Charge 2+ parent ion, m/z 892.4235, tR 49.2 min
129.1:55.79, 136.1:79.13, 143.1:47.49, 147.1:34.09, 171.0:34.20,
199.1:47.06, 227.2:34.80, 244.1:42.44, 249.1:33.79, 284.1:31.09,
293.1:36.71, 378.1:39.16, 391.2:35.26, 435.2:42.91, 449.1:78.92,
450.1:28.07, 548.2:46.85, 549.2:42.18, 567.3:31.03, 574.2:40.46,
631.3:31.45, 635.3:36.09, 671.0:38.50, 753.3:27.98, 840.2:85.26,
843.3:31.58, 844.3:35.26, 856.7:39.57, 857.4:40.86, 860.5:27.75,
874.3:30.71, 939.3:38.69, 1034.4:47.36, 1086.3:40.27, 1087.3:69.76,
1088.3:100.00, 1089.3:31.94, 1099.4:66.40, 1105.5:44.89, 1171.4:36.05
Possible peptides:
  AVYESEAND(+57.02)LSLSSNK (65%)
Measured neutral mass: 1782.832 Da
Ion assignments:
m/z 136.1: imm(Y)
m/z 143.1: a2
m/z 1034.4: y9
m/z 548.2: y5
m/z 1105.5: y10
m/z 435.2: y4
m/z 857.4: y15 2+
m/z 635.3: y6
m/z 171.0: b2
m/z 147.1: y1

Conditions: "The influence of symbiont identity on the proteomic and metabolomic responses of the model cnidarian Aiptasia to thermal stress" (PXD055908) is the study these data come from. This sample is of Exaiptasia diaphana origin. Sample conditions: material: host tissue fraction (symbionts removed). Protein cleavage by trypsin. Tandem mass spectra were obtained on Orbitrap Fusion Lumos by means of HCD fragmentation. Fragment m/z values are accurate only to about 0.5.